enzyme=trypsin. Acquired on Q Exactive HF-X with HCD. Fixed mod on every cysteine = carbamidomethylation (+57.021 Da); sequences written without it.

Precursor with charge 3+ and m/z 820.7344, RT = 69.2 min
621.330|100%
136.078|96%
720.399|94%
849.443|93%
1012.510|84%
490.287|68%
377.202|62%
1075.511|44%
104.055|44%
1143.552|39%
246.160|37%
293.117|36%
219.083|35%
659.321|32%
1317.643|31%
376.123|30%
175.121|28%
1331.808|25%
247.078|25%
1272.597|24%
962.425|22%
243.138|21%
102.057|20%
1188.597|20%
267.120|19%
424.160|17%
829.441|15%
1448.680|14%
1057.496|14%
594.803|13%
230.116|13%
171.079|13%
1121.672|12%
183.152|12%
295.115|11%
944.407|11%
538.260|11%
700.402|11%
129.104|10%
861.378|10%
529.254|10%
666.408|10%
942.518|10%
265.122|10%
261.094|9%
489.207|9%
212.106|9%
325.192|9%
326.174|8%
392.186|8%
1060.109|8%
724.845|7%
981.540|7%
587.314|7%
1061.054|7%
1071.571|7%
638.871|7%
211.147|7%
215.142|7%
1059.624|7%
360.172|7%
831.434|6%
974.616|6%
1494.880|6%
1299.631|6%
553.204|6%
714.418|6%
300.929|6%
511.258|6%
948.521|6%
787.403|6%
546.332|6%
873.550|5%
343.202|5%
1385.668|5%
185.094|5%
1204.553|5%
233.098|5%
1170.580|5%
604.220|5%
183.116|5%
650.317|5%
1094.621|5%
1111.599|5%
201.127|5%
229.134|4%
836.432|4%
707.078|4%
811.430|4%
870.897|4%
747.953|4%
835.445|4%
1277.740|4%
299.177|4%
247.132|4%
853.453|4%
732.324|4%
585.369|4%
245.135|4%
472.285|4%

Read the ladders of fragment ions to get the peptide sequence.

The precursor ion at m/z 820.7344 carries charge 3+, so its neutral mass is 2459.181 Da.

y ladder (C-terminus first), start = water + proton (19.018):
y1 175.121: +156.103 = R
y2 246.160: +71.039 = A
y3 377.202: +131.042 = M
y4 490.287: +113.085 = L/I
y5 621.330: +131.043 = M
y6 720.399: +99.069 = V
y7 849.443: +129.044 = E
y8 1012.510: +163.067 = Y
y9 1143.552: +131.042 = M
y10 1272.597: +129.045 = E
The whole peptide (MH+) lies 1187.59 above the last y ion, matching a gap, left open

b series | from N-terminus | start H+ (1.007):
b2 247.078: +246.071 = a gap (could be D + M, in either order)
b3 376.123: +129.045 = E
b4 489.207: +113.084 = L/I
b ion 861.378: +372.171 = possibly W + W
b ion 962.425: +101.047 = T
b ion 1075.511: +113.086 = L/I
b ion 1188.597: +113.086 = L/I
b ion 1317.643: +129.046 = E
b ion 1448.680: +131.037 = M

The steps fix [246.071 Da]EL[372.171 Da]TLLEMYEVMLMAR, where a mass stands for residues that they leave open. Each L may be isoleucine.

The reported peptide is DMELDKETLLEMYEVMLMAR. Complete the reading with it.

The gap of 246.071 is DM, calculated 246.067.
The gap of 372.171 is DKE, calculated 372.164.
Total: 2459.146 Da calculated, 2459.181 Da from the precursor.

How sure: very high
Assignments: 175.121 [y1], 246.160 [y2], 377.202 [y3], 490.287 [y4], 621.330 [y5], 720.399 [y6], 849.443 [y7], 1012.510 [y8], 1143.552 [y9], 1272.597 [y10], 247.078 [b2], 376.123 [b3], 489.207 [b4], 861.378 [b7], 962.425 [b8], 1075.511 [b9], 538.260 [b9++], 1188.597 [b10], 594.803 [b10++], 1317.643 [b11], 659.321 [b11++], 1448.680 [b12], 724.845 [b12++], 870.897 [b14++], 229.134 [y2-NH3], 360.172 [y3-NH3], 831.434 [y7-H2O], 944.407 [b8-H2O], 1057.496 [b9-H2O], 529.254 [b9-H2O++], 1170.580 [b10-H2O], 1299.631 [b11-H2O], 650.317 [b11-H2O++], 219.083 [a2], 215.142 [int(TL)], 233.098 [int(ME-CO)], 243.138 [int(EL)], 245.135 [int(ML)], 261.094 [int(ME)], 265.122 [int(YE-CO)], 267.120 [int(MY-CO)], 293.117 [int(YE)], 295.115 [int(MY)], 392.186 [int(YEV)], 424.160 [int(EMY)], 472.285 [int(KETL)], 553.204 [int(EMYE)], 102.057 [imm. E], 104.055 [imm. M], 136.078 [imm. Y]